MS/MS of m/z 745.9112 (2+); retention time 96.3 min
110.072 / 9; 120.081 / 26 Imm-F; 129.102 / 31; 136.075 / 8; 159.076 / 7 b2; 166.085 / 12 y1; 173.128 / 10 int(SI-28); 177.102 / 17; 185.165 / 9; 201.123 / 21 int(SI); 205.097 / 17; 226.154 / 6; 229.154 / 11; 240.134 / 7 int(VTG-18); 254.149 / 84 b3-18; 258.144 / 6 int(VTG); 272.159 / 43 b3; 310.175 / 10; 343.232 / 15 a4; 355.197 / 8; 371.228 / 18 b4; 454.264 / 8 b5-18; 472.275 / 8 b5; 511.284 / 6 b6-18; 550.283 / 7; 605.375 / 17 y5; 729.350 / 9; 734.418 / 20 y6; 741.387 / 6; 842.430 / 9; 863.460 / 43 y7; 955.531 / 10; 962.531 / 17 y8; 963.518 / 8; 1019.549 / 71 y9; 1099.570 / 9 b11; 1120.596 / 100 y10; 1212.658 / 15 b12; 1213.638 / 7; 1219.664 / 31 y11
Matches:
#1 ASIVTGVEEGRLIF, 99%
PTMs: none | Formula: C67H111N17O21 | Error: -4.2 ppm | Share of listed intensity explained: 77% | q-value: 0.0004 | Order not fixed by the main ion series: A1-S2, G10-R11

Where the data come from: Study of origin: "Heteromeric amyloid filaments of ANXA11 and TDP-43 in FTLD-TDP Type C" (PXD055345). Species: Homo sapiens. The sample: material: prefrontal cortex, sarkosyl-insoluble filament extract; clinical group: FTLD-TDP type C; extract: sarkosyl-insoluble, chymotrypsin digest; fraction: 5. The protease here was chymotrypsin. Tandem mass spectra were obtained on Q Exactive Plus by means of HCD fragmentation.